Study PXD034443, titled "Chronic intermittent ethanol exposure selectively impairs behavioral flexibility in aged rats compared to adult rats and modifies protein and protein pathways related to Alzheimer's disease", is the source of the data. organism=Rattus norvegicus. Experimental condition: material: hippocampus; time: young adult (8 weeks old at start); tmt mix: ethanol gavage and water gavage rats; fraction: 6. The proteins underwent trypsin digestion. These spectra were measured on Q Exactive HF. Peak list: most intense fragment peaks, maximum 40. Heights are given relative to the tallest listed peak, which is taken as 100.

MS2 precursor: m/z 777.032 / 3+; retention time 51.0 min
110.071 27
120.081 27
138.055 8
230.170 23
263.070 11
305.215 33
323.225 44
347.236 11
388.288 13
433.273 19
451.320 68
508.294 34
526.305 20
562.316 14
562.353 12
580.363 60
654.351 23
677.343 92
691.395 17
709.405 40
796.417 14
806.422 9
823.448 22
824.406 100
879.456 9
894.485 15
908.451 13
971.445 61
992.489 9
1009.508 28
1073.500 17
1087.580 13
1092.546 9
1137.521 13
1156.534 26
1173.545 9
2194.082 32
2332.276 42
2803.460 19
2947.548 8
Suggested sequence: (+304.21)-QEDFM(+15.99)TTM(+15.99)DANEEK(+304.21)
Confidence: very strong
Alternative assignments: none found
Modifications: a TMTpro tag on the N-terminus, oxidation on M5, oxidation on M8 and a TMTpro tag on K14
Elemental formula: C84[13C]14H155N19[15N]4O37S2
Bonds covered: 12 of 13
Protein: Spectrin beta chain (Sptbn1, A6JQC5)
Location: 1211-1224
Taxon: Rattus norvegicus
Measured neutral mass: 2328.074 Da
What each peak is:
110.071 27 unassigned
120.081 27 imm F
138.055 8 unassigned
230.170 23 unassigned
263.070 11 int(M(+15.99)D)
305.215 33 cleaved tag
323.225 44 unassigned
347.236 11 unassigned
388.288 13 unassigned
433.273 19 b_1+
451.320 68 y_1+
508.294 34 unassigned
526.305 20 unassigned
562.316 14 b_2+
562.353 12 y_2-H2O+
580.363 60 y_2+
654.351 23 unassigned
677.343 92 b_3+
691.395 17 y_3-H2O+
709.405 40 y_3+
796.417 14 a_4+
806.422 9 y_4-NH3+
823.448 22 y_4+
824.406 100 b_4+
879.456 9 unassigned
894.485 15 y_5+
908.451 13 unassigned
971.445 61 b_5+
992.489 9 y_6-NH3+
1009.508 28 y_6+
1073.500 17 unassigned
1087.580 13 unassigned
1092.546 9 y_7-CH4SO+
1137.521 13 unassigned
1156.534 26 unassigned
1173.545 9 b_7+
2194.082 32 unassigned
2332.276 42 unassigned
2803.460 19 unassigned
2947.548 8 unassigned